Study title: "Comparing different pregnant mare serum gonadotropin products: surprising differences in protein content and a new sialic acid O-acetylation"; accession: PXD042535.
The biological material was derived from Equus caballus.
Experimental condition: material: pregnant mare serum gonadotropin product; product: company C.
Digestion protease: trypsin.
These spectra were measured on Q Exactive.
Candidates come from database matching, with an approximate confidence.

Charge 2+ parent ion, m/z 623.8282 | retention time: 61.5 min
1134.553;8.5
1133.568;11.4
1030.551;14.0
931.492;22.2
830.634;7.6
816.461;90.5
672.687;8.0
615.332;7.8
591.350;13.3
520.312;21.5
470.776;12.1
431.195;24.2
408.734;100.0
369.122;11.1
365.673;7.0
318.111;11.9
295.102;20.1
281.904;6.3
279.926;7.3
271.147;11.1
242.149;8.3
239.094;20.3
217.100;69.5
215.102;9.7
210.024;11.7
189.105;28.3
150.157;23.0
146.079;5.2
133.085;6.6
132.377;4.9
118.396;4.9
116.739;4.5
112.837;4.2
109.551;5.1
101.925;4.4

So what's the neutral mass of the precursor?
Applying (m/z − 1.00728) × 2 yields 1245.642 Da.

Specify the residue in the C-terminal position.
Lysine, symbol K.

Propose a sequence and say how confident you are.
ICVDPQAPLYK, 99%

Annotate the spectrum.
- 520.312: y4
- 591.350: y5
- 816.461: y7
- 408.734: y7 2+
- 931.492: y8
- 1030.551: y9
- 1133.568: y10
- 217.100: b2
- 431.195: b4
- 189.105: a2
- 215.102: internal-VD
- 318.111: internal-CVD

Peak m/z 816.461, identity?
At m/z 816.461: y7, corresponding to the last 7 residues (PQAPLYK), charge 1+.

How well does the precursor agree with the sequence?
Calc. m/z 623.8286, error -0.7 ppm.

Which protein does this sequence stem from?
Multifunctional fusion protein (LOC100630489, F6RMK1), residues 87 to 97.